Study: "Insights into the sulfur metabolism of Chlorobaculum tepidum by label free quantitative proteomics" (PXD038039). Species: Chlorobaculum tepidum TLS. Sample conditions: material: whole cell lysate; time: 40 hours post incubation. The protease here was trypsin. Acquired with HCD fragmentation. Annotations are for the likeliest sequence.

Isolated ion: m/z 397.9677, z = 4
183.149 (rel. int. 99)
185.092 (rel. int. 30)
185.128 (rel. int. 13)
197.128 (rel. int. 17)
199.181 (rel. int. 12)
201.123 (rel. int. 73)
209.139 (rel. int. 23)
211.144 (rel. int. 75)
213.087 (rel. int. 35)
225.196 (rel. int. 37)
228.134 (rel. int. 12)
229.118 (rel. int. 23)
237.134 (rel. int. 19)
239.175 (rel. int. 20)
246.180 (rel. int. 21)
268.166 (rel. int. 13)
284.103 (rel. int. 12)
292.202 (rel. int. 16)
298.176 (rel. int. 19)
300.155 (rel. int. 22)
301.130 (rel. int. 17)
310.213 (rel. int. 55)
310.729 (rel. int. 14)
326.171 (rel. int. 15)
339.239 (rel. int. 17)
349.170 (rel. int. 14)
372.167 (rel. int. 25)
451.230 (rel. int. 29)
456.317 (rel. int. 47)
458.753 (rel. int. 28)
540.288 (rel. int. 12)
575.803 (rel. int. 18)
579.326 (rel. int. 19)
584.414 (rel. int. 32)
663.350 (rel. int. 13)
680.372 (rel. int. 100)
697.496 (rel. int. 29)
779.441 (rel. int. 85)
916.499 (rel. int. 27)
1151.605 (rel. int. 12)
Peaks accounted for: {"451.230": "y3 +FER", "579.326": "y4 +K", "680.372": "y5 +T", "779.441": "y6 +V", "916.499": "y7 +H", "458.753": "y7++", "540.288": "y8++ +Y", "575.803": "y9++ +A", "211.144": "b2 +LP", "326.171": "b3 +D", "663.350": "y5-NH3", "183.149": "a2", "298.176": "a3", "185.092": "PD-CO internal", "185.128": "IA internal", "201.123": "VT internal", "209.139": "HV-CO internal", "213.087": "PD internal", "229.118": "DI internal", "237.134": "HV internal", "300.155": "DIA internal", "301.130": "YH internal", "372.167": "AYH internal"}
Best match: LPDIAYHVTKFER
How sure: 99%
Elemental formula: C74H113N19O20
Calculated mass: 1587.8409 Da
Error: +0.5 ppm
Backbone bonds with an ion: 9 of 12
Protein match: Arginine--tRNA ligase (argS, Q8KGF3)
Residues: 311-323